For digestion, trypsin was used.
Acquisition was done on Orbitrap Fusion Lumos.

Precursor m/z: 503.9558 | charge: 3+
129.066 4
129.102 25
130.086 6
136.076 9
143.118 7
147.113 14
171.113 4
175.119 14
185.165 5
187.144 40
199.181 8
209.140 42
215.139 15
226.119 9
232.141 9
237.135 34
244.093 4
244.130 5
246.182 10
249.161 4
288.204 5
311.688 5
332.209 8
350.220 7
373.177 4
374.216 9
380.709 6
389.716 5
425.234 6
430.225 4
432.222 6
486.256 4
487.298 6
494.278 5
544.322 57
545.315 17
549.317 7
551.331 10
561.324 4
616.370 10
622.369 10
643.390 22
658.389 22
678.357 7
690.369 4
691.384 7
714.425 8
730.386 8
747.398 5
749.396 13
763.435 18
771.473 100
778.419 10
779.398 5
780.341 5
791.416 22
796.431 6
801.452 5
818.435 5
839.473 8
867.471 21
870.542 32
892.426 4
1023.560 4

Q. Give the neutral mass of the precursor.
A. 1508.846 Da. Working: subtract the proton mass 1.00728 from the m/z, then multiply by 3.

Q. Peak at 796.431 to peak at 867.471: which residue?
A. Spacing 71.040 -> alanine (A), residue mass 71.037.

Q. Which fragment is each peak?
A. y(5) (544.322), y(6) (643.390), b(9) (867.471), y(1) (175.119), b(6) (622.369), b(8)-H2O (778.419), b(5) (551.331), y(3) (374.216), a(9) (839.473), y(7) (714.425), b(7)-H2O (691.384), y(4) (487.298), b(9)-H2O²⁺ (425.234), b(8) (796.431), y(8) (801.452), b(6)²⁺ (311.688), b(8)-H2O²⁺ (389.716), b(11) (1023.560)

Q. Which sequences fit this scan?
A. TRPPVASSAVGLAQR
Confidence: very strong, 99%
Likely interfering peptide: HVILLAEGR, 2+, precursor 504.30. Ions: y(2) (232.141), b(2) (237.135), b(3) (350.220), y(4) (432.222), y(6) (658.389), y(7) (771.473), y(8) (870.542)